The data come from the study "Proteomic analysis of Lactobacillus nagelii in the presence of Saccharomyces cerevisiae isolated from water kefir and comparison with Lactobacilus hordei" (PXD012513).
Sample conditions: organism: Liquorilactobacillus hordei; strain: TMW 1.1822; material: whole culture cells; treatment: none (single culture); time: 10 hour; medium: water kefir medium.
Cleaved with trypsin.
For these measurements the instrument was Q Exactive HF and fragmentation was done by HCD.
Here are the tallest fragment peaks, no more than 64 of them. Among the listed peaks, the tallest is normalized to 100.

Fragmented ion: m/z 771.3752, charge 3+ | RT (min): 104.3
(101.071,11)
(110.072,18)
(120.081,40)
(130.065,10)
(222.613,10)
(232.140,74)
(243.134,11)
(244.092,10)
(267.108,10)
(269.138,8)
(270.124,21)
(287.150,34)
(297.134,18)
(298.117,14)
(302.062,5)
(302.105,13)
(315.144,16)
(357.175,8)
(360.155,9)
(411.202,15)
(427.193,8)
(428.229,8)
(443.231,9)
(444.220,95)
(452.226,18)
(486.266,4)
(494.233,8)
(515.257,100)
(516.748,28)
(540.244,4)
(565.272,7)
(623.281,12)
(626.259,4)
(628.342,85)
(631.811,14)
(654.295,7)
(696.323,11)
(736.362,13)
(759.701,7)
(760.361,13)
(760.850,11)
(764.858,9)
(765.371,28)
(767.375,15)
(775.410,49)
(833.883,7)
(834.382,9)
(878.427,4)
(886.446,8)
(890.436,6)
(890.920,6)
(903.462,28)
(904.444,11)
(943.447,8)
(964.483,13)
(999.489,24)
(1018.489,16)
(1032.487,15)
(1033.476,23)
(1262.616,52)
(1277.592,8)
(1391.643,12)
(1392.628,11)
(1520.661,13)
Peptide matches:
  QWLENIHEPFDQFLAPDGR (0.99)
Modifications: none
Elemental formula: C106H150N28O31
Mass error: +0.7 ppm
Explained intensity: 85%
Bonds covered: 12 of 18
Protein: Probable phosphoketolase (BSQ49_05445, A0A3Q8CC37)
Location: 438-456
Assigned peaks:
mz,ion
515.257,y5
444.220,y4
628.342,y6
232.140,y2
1262.616,y11
775.410,y7
120.081,imm(F)
287.150,a2
903.462,y8
765.371,parent-H2O³⁺
516.748,b8-H2O²⁺
999.489,y17²⁺
1033.476,b8-NH3
110.072,imm(H)
452.226,b7-H2O²⁺
297.134,b2-H2O
1018.489,y9
315.144,b2
1032.487,b8-H2O
767.375,b6-NH3
411.202,b3-NH3
631.811,y11²⁺
298.117,b2-NH3
243.134,int LE
1392.628,b11-NH3
101.071,a1
760.850,b12-NH3²⁺
222.613,y4²⁺
244.092,int EN
267.108,int HE
443.231,y8-H2O²⁺
834.382,b13-NH3²⁺
360.155,int PFD
764.858,y13²⁺
886.446,y8-NH3
427.193,y4-NH3
494.233,int ENIH
1277.592,b10-NH3
357.175,int LEN
428.229,b3
654.295,b5-NH3
565.272,b9-H2O²⁺
833.883,b13-H2O²⁺
890.436,b14-H2O²⁺
890.920,b14-NH3²⁺
540.244,b4-NH3
878.427,y15²⁺